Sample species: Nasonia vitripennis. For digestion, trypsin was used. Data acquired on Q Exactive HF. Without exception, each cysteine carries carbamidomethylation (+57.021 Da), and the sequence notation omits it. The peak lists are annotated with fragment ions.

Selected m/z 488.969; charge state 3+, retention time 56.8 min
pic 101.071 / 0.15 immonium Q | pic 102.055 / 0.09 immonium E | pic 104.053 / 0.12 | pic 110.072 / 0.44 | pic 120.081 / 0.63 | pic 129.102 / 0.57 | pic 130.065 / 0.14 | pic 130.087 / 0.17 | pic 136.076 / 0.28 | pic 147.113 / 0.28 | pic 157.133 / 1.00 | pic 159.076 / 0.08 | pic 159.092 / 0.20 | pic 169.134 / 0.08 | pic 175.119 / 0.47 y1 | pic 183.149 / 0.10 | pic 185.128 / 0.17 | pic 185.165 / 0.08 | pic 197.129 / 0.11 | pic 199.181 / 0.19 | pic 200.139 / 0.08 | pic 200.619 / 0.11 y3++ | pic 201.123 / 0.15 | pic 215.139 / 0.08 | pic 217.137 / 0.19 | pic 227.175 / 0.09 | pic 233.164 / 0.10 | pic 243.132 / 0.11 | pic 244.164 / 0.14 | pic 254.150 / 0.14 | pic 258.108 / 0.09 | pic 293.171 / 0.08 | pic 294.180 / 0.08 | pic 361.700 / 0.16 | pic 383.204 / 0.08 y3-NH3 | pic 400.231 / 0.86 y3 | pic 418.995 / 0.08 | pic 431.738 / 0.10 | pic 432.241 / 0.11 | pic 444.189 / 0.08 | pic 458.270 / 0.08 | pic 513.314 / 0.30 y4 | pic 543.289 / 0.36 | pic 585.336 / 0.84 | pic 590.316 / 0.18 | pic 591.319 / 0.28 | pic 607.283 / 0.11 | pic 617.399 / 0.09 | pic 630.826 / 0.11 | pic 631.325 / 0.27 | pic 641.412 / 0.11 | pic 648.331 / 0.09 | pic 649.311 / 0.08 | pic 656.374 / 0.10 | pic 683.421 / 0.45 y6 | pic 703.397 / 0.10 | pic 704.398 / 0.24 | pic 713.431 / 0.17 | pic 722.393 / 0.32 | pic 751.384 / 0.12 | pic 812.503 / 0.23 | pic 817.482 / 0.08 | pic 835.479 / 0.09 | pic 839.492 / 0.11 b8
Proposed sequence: VKELLAQGLLPQR
Certainty: good, 90%
Other contenders: none found
Modifications: none
Molecular formula: C66H117N19O18
Monoisotopic mass: 1463.8824 Da
Bonds covered: 5 of 12
Protein: Eukaryotic translation initiation factor 3 subunit C (A0A7M7QF20)
Species: Nasonia vitripennis
Likely interfering peptide: KPQVLFVLGGPGAGK (3+, m/z 489.96): y1 147.113, y7 543.289, y8 656.374, b6 713.431, b7 812.503